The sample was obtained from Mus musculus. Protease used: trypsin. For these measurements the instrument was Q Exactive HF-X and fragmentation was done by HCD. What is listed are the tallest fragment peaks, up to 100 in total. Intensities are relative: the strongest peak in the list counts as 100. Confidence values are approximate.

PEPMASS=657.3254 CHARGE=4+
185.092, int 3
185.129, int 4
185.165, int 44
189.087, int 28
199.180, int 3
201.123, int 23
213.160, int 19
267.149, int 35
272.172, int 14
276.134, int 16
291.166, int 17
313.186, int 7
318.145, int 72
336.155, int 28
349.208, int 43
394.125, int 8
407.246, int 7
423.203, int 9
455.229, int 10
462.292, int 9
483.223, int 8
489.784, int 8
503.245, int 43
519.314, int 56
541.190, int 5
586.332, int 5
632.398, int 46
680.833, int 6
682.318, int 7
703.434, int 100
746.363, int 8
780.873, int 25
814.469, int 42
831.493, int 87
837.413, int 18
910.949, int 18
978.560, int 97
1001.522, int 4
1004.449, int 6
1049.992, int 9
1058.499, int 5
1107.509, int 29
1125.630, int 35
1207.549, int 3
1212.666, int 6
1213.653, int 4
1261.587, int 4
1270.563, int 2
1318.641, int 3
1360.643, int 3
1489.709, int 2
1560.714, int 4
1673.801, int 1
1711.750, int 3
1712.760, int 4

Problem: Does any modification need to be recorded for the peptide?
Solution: No, none to report.

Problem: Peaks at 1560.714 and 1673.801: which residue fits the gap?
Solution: The gap amounts to 113.087; the matching residue is leucine or isoleucine (L/I) at residue mass 113.084.

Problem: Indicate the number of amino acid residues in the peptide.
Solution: 23 residues long.

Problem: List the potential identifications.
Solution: VLSLDDYFIAEVEKEEKDPDSGK - 99%

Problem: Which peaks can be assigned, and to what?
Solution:
291.166: y3+
503.245: y5+
746.363: y7+
1004.449: y9+
1261.587: y11+
1360.643: y12+
680.833: y12++
1489.709: y13+
1560.714: y14+
780.873: y14++
1673.801: y15+
837.413: y15++
910.949: y16++
1049.992: y18++
1107.509: y19++
1207.549: y21++
213.160: b2+
185.165: a2+
394.125: DDY internal
541.190: DDYF internal
Looks chimeric with: TSFFQALGITTK (2+), giving b2+ 189.087, b3+ 336.155, y3+ 349.208, y4+ 462.292, b4+ 483.223, y5+ 519.314, y6+ 632.398, b6+ 682.318, y7+ 703.434, y8+ 831.493, y9+ 978.560, y10+ 1125.630, y11+ 1212.666